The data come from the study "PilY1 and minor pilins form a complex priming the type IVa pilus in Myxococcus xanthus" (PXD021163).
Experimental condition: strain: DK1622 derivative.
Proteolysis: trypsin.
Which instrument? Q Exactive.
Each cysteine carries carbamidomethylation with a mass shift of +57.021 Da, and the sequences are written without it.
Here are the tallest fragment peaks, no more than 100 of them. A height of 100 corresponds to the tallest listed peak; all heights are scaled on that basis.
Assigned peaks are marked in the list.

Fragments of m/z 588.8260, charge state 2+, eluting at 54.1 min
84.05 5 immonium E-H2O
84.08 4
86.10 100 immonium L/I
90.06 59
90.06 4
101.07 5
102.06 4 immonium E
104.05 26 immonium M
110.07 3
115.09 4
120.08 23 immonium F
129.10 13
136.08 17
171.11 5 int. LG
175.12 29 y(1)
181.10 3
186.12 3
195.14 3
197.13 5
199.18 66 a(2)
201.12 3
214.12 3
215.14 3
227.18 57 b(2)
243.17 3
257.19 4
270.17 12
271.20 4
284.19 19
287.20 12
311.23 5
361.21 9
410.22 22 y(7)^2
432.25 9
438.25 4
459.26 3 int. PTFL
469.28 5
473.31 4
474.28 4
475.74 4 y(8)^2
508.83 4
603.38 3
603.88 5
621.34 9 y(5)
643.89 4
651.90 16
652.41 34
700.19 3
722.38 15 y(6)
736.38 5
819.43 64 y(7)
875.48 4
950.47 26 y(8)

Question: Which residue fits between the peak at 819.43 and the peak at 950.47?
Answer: The step is 131.04; methionine (M) has residue mass 131.04 and matches it.

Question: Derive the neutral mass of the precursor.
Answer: Take the m/z, subtract 1.00728, multiply what remains by 2, and you get 1175.637 Da.

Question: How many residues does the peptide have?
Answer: The peptide is 10 residues long.

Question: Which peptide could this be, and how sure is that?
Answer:
#1 LIMPTFLGER - 99%